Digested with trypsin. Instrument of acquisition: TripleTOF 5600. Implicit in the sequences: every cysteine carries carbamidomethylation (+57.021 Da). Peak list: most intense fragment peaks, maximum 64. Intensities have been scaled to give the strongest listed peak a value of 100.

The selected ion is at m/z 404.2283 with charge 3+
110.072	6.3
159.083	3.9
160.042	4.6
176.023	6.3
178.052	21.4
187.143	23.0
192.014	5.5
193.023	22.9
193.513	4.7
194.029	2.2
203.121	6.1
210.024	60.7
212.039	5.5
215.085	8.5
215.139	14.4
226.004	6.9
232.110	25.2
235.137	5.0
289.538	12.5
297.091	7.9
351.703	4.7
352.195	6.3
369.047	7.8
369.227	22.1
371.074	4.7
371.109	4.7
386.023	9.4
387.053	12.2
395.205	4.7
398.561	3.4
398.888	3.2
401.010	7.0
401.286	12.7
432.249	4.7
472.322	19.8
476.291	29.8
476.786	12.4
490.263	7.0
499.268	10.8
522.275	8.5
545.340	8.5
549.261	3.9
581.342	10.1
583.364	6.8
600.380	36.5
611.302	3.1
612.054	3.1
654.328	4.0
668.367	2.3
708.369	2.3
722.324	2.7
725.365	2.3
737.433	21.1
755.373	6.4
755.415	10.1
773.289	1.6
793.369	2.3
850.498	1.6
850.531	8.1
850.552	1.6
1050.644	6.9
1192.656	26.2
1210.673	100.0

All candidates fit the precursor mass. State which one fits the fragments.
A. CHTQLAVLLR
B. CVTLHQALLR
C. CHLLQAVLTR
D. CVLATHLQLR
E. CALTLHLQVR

B, which is CVTLHQALLR. b and y ion matches: 2 for A, 9 for B, 1 for C, 2 for D and 1 for E.

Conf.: secure, 99%
Fragment ions: 1210.673 -> p | 600.380 -> y5 | 476.291 -> y8 2+ | 232.110 -> a2 | 369.227 -> y6 2+ | 737.433 -> y6 | 472.322 -> y4 | 401.286 -> y3 | 850.531 -> y7 | 1050.644 -> y9 | 583.364 -> y5-NH3 | 110.072 -> Imm-H | 398.561 -> p-NH3 3+ | 611.302 -> b5 | 722.324 -> b6-NH3 | 793.369 -> b7-NH3